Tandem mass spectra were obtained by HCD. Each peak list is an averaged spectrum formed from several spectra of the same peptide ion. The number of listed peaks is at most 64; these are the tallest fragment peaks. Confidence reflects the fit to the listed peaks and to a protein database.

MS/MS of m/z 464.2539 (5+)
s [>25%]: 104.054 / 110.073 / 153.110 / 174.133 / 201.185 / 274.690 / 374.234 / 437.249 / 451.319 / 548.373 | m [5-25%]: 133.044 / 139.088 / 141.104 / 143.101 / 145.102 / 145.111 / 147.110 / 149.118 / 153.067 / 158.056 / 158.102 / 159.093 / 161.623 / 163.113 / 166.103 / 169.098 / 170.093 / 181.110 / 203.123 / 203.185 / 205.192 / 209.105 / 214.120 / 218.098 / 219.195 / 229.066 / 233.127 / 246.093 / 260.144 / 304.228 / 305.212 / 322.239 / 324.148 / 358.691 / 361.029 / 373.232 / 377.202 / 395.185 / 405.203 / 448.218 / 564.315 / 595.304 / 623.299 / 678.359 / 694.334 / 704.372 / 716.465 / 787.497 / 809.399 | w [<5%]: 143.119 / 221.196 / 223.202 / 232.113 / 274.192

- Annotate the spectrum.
  immonium M (104.05), immonium H (110.07), immonium C(cam) (133.04), immonium W (159.09), y2(2+) (274.69), intact tag (305.21), internal WHA (395.19), a1 (437.25), y1 (451.32), y2 (548.37), b2 (564.32), b3 (678.36), y4 (716.47), y5 (787.50), b4 (809.40)

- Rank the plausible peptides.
  - [iTRAQ8plex]-C[Carbamidomethyl]VNMVADLWHAPAPK[iTRAQ8plex] (very high)

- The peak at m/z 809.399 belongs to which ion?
  m/z 809.399 is labelled b4, which refers to the first 4 residues (CVNM), charge 1+.

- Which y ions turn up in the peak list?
  y1, y2, y4 and y5.